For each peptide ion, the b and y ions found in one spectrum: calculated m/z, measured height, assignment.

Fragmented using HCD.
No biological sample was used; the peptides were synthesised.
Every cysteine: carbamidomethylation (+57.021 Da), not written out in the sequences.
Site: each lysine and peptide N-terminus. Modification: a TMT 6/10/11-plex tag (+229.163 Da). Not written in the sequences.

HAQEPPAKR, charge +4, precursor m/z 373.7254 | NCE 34
175.1190   84% "y1+", 184.1182   22% "b1++", 219.6367   5% "b2++", 266.5114   5% "y5+++"
266.6920   1% "y2++", 283.6660   20% "b3++", 302.2106   4% "y3++", 348.1873   5% "b4++"
350.7370   48% "y4++", 367.2291   73% "b1+", 396.7137   2% "b5++", 399.2634   100% "y5++"
438.2662   39% "b2+", 463.7847   7% "y6++", 527.8140   5% "y7++", 563.3325   3% "y8++"
566.3248   12% "b3+", 695.3674   5% "b4+", 700.4667   8% "y4+", 797.5195   3% "y5+"

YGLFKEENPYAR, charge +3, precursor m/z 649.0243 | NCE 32
175.1190   41% "y1+", 246.1561   3% "y2+", 393.2336   13% "b1+", 409.2194   2% "y3+"
450.2550   6% "b2+", 506.2722   14% "y4+", 534.3363   17% "b5++", 563.3391   11% "b3+"
598.8576   24% "b6++", 618.3327   7% "y8++", 620.3151   23% "y5+", 663.3789   41% "b7++"
691.8669   9% "y9++", 710.4075   4% "b4+", 720.4004   100% "b8++", 748.4089   5% "y10++"
749.3577   11% "y6+", 768.9268   9% "b9++", 776.9197   37% "y11++", 850.4584   26% "b10++"
878.4003   6% "y7+", 885.9770   35% "b11++"

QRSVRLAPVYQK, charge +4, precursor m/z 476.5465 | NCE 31
334.2025   11% "y3++", 347.5557   11% "b7+++", 376.2757   89% "y1+", 379.9066   33% "b8+++"
412.9294   67% "b9+++", 467.2839   56% "b10+++", 504.3343   100% "y2+", 509.9701   22% "b11+++"
618.8906   78% "b9++", 667.3976   33% "y3+", 700.4304   22% "b4+"

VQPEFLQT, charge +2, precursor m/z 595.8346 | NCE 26
120.0655   2% "y1+", 248.1241   16% "y2+", 329.2386   2% "b1+", 361.2082   3% "y3+"
457.2972   21% "b2+", 683.3926   51% "b4+", 734.3719   1% "y6+", 830.4610   100% "b5+"
943.5450   73% "b6+", 1071.6036   3% "b7+"

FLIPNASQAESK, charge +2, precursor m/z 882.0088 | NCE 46
376.2757   7% "y1+", 377.2386   100% "b1+", 463.3078   14% "y2+", 490.3227   49% "b2+"
592.3503   5% "y3+", 603.4067   10% "b3+", 663.3875   5% "y4+", 791.4460   1% "y5+"
878.4781   2% "y6+", 949.5152   1% "y7+", 1160.6108   2% "y9+"

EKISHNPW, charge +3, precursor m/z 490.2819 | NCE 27
205.0972   3% "y1+", 302.1499   43% "y2+", 415.2810   2% "b3++", 416.1928   2% "y3+"
458.7970   6% "b4++", 527.3265   31% "b5++", 584.3480   100% "b6++", 632.8743   1% "b7++"
916.5868   2% "b4+"

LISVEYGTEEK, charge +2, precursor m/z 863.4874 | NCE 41
343.2543   100% "b1+", 376.2757   32% "y1+", 456.3383   41% "b2+", 505.3183   18% "y2+"
543.3704   47% "b3+", 634.3609   8% "y3+", 642.4388   13% "b4+", 735.4086   5% "y4+"
771.4814   20% "b5+", 792.4301   12% "y5+", 934.5447   3% "b6+", 955.4934   8% "y6+"
991.5662   3% "b7+", 1084.5360   4% "y7+", 1092.6139   1% "b8+", 1183.6044   2% "y8+"
1270.6365   3% "y9+", 1383.7205   1% "y10+"

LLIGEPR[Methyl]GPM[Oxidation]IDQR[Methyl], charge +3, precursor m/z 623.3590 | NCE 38
189.1346   9% "y1+", 317.1932   100% "y2+", 343.2543   15% "b1+", 432.2201   2% "y3+"
456.3383   15% "b2+", 511.8316   2% "b7++", 540.3423   2% "b8++", 545.3042   2% "y4+"
557.2953   11% "y9++", 569.4224   8% "b3+", 626.4438   10% "b4+", 662.3864   1% "b10++"
755.4865   24% "b5+", 776.4420   7% "b12++", 846.4138   1% "y7+"

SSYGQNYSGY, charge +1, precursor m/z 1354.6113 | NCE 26
317.2022   12% "b1+", 326.1347   1% "y3+", 404.2343   18% "b2+", 567.2976   38% "b3+"
603.2409   2% "y5+", 624.3190   23% "b4+", 731.2995   2% "y6+", 752.3776   61% "b5+"
788.3210   3% "y7+", 866.4205   82% "b6+", 951.3843   6% "y8+", 1029.4839   100% "b7+"
1038.4163   10% "y9+", 1116.5159   82% "b8+", 1173.5374   43% "b9+"

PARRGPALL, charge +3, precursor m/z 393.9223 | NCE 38
132.1019   100% "y1+", 245.1860   21% "y2+", 277.6842   9% "b3++", 327.2230   3% "b1+"
355.7348   18% "b4++", 384.2455   9% "b5++", 398.2601   6% "b2+", 413.2758   3% "y4+"
432.7719   45% "b6++", 468.2905   64% "b7++", 524.8325   6% "b8++", 554.3612   6% "b3+"
626.3984   6% "y6+"

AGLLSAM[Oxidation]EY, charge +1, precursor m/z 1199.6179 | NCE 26
301.2073   12% "b1+", 358.2288   4% "b2+", 458.1591   5% "y3+", 471.3128   56% "b3+"
584.3969   100% "b4+", 671.4290   73% "b5+", 742.4661   88% "b6+", 889.5015   40% "b7+"
899.4179   9% "y8+", 1018.5441   75% "b8+"

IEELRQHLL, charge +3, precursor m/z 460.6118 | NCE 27
132.1019   2% "y1+", 245.1860   6% "y2+", 390.2480   9% "y6++", 435.7660   2% "b5++"
472.2969   1% "b2+", 499.7953   5% "b6++", 568.3247   100% "b7++", 601.3395   7% "b3+"
624.8668   7% "b8++"

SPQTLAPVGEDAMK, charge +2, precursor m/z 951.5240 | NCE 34
317.2022   84% "b1+", 376.2757   46% "y1+", 414.2550   1% "b2+", 507.3162   21% "y2+"
538.2864   6% "y8++", 542.3136   23% "b3+", 573.8049   3% "y9++", 578.3533   76% "y3+"
643.3613   40% "b4+", 693.3802   15% "y4+", 756.4453   57% "b5+", 793.4265   13% "y13++"
822.4229   6% "y5+", 827.4824   85% "b6+", 879.4443   29% "y6+", 924.5352   3% "b7+"
978.5128   7% "y7+", 1023.6036   8% "b8+", 1075.5656   100% "y8+", 1146.6027   33% "y9+"
1209.6677   2% "b10+", 1259.6866   10% "y10+", 1324.6946   7% "b11+", 1360.7344   6% "y11+"
1395.7317   3% "b12+", 1526.7722   1% "b13+", 1585.8457   9% "y13+"

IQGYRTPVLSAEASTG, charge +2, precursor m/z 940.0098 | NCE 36
177.0870   14% "y2+", 264.1190   5% "y3+", 343.2543   26% "b1+", 471.3128   12% "b2+"
528.3343   5% "b3+", 572.8375   14% "b8++", 629.3795   15% "b9++", 672.8955   29% "b10++"
691.3976   8% "b4+", 708.4141   29% "b11++", 772.9354   100% "b12++", 808.4539   45% "b13++"
847.4988   4% "b5+", 851.9699   23% "b14++", 902.4938   5% "b15++", 948.5464   3% "b6+"
1045.5992   1% "b7+", 1144.6676   5% "b8+", 1188.6219   1% "y12+", 1257.7517   4% "b9+"
1344.7837   4% "b10+", 1351.6852   1% "y13+", 1408.7067   6% "y14+", 1415.8208   3% "b11+"
1536.7653   7% "y15+", 1544.8634   7% "b12+", 1615.9005   2% "b13+"